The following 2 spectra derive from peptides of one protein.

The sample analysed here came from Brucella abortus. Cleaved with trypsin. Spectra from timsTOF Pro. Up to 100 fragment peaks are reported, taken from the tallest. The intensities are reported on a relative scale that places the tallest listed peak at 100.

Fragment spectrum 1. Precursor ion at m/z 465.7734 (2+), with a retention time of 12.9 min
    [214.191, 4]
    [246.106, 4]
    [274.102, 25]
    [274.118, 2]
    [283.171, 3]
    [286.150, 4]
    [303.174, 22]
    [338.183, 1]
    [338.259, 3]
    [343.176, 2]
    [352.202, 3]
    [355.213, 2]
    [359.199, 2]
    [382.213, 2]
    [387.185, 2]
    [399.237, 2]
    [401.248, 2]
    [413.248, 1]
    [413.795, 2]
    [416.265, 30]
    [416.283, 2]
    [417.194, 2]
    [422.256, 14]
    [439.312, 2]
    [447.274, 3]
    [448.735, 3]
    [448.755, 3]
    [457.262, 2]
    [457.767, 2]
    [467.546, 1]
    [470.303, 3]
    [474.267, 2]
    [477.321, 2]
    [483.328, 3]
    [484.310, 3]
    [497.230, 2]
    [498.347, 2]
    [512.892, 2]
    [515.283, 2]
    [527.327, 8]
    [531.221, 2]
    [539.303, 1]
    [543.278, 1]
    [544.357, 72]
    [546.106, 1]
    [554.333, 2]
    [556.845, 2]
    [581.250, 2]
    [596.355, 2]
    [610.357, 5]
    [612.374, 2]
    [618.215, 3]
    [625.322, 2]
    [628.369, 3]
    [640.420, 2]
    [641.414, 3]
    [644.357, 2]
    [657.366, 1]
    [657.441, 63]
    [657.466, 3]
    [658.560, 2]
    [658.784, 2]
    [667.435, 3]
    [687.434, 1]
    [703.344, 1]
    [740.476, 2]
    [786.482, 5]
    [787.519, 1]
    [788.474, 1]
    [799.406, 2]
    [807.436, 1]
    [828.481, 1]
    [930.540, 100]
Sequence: SGEIKLQR (99%)
Fragment annotation: 246.106 a(3); 274.102 b(3); 286.150 y(2)-NH3; 303.174 y(2); 387.185 b(4); 399.237 y(3)-NH3; 413.248 y(7)-H2O^2+; 416.265 y(3); 422.256 y(7)^2+; 457.262 precursor-NH3^2+; 483.328 int. IKLQ; 484.310 int. EIKL; 515.283 b(5); 527.327 y(4)-NH3; 544.357 y(4); 610.357 b(6)-H2O; 628.369 b(6); 640.420 y(5)-NH3; 657.441 y(5); 786.482 y(6); 930.540 precursor

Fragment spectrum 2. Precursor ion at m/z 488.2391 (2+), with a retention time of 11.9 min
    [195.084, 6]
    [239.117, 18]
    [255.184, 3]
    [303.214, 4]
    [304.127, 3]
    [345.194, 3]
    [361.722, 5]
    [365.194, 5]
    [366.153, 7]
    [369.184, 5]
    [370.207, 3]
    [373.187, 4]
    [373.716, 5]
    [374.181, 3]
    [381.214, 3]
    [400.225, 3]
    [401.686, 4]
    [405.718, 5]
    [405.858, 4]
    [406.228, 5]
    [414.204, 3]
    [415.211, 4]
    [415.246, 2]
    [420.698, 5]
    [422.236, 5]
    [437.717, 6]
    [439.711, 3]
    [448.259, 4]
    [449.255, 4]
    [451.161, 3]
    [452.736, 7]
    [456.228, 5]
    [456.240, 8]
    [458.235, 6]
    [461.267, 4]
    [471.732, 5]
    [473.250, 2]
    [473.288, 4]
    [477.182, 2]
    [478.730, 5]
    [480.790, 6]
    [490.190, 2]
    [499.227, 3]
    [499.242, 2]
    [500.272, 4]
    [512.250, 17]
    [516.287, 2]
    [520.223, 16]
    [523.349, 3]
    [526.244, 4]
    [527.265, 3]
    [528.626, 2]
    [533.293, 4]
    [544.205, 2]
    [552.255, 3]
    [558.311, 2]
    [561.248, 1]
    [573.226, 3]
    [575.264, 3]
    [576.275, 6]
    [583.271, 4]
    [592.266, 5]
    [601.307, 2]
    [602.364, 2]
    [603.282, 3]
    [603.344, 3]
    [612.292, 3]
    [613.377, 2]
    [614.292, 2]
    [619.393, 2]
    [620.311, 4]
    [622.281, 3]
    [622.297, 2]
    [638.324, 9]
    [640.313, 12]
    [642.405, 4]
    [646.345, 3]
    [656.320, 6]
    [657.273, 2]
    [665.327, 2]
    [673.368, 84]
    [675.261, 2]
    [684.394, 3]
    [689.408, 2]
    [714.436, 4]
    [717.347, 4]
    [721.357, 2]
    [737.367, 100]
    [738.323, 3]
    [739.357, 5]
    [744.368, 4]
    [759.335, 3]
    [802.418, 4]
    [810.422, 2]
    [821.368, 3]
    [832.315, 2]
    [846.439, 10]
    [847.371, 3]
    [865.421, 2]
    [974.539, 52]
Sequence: THPQFM(ox)AK (98%)
Fragment annotation: 239.117 b(2); 369.184 y(6)^2+; 373.187 int. PQF; 405.718 y(7)-CH4SO^2+; 437.717 y(7)^2+; 448.259 y(4)-CH4SO; 456.240 precursor-CH4SO^2+; 512.250 y(4); 520.223 int. PQFM(ox); 640.313 y(5); 673.368 y(6)-CH4SO; 737.367 y(6); 810.422 y(7)-CH4SO

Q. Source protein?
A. Transcription termination/antitermination protein NusA (nusA, Q57AA2).

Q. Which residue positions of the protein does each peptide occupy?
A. SGEIKLQR (58-65), THPQFMAK (204-211).

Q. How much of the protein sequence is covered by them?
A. Residue count: 16 covered of 537 total (3%).